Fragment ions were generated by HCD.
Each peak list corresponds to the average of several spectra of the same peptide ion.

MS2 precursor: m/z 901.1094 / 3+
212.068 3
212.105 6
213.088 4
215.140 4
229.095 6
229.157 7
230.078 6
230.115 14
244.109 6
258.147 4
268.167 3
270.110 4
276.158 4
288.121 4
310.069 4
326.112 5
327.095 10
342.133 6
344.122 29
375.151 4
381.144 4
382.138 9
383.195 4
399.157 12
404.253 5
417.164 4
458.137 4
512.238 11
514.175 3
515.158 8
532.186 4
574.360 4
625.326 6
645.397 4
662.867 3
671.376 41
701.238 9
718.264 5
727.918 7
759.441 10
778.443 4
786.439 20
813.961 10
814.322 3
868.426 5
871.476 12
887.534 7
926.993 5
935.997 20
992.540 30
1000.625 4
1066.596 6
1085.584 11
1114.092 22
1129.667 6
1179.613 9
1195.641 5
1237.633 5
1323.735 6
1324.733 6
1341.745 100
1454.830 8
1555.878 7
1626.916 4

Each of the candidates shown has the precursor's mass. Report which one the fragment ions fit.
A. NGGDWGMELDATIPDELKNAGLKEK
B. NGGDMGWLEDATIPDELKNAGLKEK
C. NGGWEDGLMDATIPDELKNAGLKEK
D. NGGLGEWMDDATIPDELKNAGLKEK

B, NGGDMGWLEDATIPDELKNAGLKEK. How many b and y ions match? 22 for A, 26 for B, 18 for C and 18 for D.

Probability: 99%
Peak annotations: {"276.158": "y2", "404.253": "y3", "574.360": "y5", "645.397": "y6", "759.441": "y7", "887.534": "y8", "1000.625": "y9", "1129.667": "y10", "1341.745": "y12", "671.376": "y12^2+", "1454.830": "y13", "727.918": "y13^2+", "1555.878": "y14", "778.443": "y14^2+", "1626.916": "y15", "813.961": "y15^2+", "871.476": "y16^2+", "935.997": "y17^2+", "992.540": "y18^2+", "1085.584": "y19^2+", "1114.092": "y20^2+", "1179.613": "y21^2+", "229.095": "b3", "344.122": "b4", "532.186": "b6", "718.264": "b7", "258.147": "y2-18", "1323.735": "y12-18", "662.867": "y12-17^2+", "926.993": "y17-18^2+", "212.068": "b3-17", "326.112": "b4-18", "327.095": "b4-17", "458.137": "b5-17", "514.175": "b6-18", "515.158": "b6-17", "701.238": "b7-17", "814.322": "b8-17", "213.088": "int PD", "215.140": "int TI", "230.078": "int GGD", "244.109": "int GW", "270.110": "int DAT-18", "288.121": "int DAT", "342.133": "int PDE", "375.151": "int MGW", "417.164": "int EDAT", "1324.733": "y12-18 isotope"}